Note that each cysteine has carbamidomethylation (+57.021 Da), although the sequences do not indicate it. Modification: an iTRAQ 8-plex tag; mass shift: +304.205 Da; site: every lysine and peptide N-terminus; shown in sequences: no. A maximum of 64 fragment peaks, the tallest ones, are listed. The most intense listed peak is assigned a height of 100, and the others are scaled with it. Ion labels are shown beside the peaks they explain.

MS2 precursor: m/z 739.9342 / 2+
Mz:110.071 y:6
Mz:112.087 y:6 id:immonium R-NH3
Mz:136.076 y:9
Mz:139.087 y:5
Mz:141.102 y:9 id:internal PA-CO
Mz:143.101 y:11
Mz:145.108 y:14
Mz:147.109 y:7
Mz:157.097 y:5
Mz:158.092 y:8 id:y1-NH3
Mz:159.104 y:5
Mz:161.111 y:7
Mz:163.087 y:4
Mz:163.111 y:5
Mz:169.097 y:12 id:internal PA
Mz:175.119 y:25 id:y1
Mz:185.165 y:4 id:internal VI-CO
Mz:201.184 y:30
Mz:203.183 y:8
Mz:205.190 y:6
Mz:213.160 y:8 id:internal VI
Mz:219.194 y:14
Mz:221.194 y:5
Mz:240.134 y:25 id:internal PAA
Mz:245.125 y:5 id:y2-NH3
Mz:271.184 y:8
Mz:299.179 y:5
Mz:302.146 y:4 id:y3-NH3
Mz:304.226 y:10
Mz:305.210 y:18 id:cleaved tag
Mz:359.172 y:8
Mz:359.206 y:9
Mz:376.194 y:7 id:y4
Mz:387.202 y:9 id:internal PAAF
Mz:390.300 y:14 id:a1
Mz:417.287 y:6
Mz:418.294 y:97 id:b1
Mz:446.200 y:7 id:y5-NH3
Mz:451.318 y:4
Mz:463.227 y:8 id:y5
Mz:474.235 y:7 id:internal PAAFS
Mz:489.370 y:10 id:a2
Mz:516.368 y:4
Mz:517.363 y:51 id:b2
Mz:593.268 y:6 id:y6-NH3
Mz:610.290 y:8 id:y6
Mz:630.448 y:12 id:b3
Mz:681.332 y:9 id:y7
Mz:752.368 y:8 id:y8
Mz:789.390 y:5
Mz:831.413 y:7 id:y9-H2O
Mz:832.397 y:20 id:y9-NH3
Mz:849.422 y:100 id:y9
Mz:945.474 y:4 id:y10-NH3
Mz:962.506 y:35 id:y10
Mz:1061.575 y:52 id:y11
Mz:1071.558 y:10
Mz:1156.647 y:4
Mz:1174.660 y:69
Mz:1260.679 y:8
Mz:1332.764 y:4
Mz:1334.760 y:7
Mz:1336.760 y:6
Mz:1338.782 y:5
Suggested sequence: LVIPAAFSGGSR
Conf.: very strong
Other candidates: none close
Formula: C60[13C]7H111N18[15N]O18
Monoisotopic mass: 1477.8560 Da
Precursor error: -1.4 ppm
Share of listed intensity explained: 66%
Backbone bonds with an ion: 9 of 11
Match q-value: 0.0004
From protein: Uncharacterized protein (PHATRDRAFT_42911, B7FQ00)
Residues: 309-320
Order taken from the database: G9-S11

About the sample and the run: Species of origin: Phaeodactylum tricornutum. Sample conditions: material: cells. Digestion was done with trypsin. Spectrometer: LTQ Orbitrap Velos.